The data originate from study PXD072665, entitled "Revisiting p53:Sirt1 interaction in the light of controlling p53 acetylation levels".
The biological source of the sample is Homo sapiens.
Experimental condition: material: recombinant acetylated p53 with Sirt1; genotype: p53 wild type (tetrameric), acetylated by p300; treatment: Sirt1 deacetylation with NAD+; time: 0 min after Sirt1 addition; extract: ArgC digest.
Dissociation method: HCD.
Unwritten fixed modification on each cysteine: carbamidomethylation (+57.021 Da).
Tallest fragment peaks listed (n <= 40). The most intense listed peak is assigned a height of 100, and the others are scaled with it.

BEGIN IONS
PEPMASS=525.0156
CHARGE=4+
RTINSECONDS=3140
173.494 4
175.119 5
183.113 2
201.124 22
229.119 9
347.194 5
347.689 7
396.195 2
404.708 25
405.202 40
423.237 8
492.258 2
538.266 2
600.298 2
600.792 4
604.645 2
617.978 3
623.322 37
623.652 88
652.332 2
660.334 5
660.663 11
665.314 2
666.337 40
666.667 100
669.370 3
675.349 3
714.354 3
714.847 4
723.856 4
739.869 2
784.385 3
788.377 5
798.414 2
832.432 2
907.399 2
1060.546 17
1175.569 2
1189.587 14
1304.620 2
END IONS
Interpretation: VEGNLRVEYLDDRN[+0.9840]TFR
Posterior probability: 98%
Close rivals: nothing close
Modifications: deamidation on N14 | Molecular formula: C90H141N27O31 | Precursor mass error: +2.2 ppm | Share of listed intensity explained: 64% | From protein: Cellular tumor antigen p53 (TP53, P04637) | Residues: 197-213 | Species: Homo sapiens | Neutral mass: 2096.033 Da
Identified fragments:
| m/z | ion |
|---|---|
| 175.119 | y(1)+ |
| 423.237 | y(3)+ |
| 538.266 | y(4)+ |
| 347.689 | y(5)++ |
| 405.202 | y(6)++ |
| 600.792 | y(9)++ |
| 665.314 | y(10)++ |
| 714.847 | y(11)++ |
| 604.645 | y(14)+++ |
| 623.652 | y(15)+++ |
| 666.667 | y(16)+++ |
| 229.119 | b(2)+ |
| 669.370 | b(6)+ |
| 1060.546 | b(9)+ |
| 396.195 | y(6)-H2O++ |
| 907.399 | y(7)-NH3+ |
| 784.385 | y(12)-NH3++ |
| 201.124 | a(2)+ |